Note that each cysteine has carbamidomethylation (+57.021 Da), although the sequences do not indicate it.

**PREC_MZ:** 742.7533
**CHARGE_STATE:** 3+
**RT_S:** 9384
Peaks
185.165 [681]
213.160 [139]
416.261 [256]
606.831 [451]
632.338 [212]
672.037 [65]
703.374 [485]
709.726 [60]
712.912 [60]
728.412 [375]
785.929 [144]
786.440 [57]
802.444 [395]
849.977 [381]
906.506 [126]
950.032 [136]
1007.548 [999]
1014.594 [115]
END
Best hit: VIDSLKDGRLDIVVATDVAAR [high, 99%]
Modified residues: none | Chemical formula: C96H168N28O32 | Backbone bonds with an ion: 12 of 20 | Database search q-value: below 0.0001 | Source protein: ATP-dependent RNA helicase DeaD (deaD, Q88LR1) | Protein positions: 287-307 | Organism: Pseudomonas putida
Peak annotations:
416.261 y4
632.338 y6
703.374 y7
802.444 y8
1014.594 y10
728.412 y14^2
785.929 y15^2
849.977 y16^2
906.506 y17^2
950.032 y18^2
1007.548 y19^2
672.037 y19^3
709.726 y20^3
213.160 b2
606.831 b11^2
712.912 b13^2
185.165 a2

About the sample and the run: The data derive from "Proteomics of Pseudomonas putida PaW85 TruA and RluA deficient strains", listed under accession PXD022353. The specimen is from Pseudomonas putida KT2440. Recorded for this sample: strain: PaW85 (KT2440 isogenic); material: whole cells; genotype: truA deletion; medium: M9 glucose + casamino acids; time: mid-log phase. Protease: trypsin. The instrument was LTQ Orbitrap XL.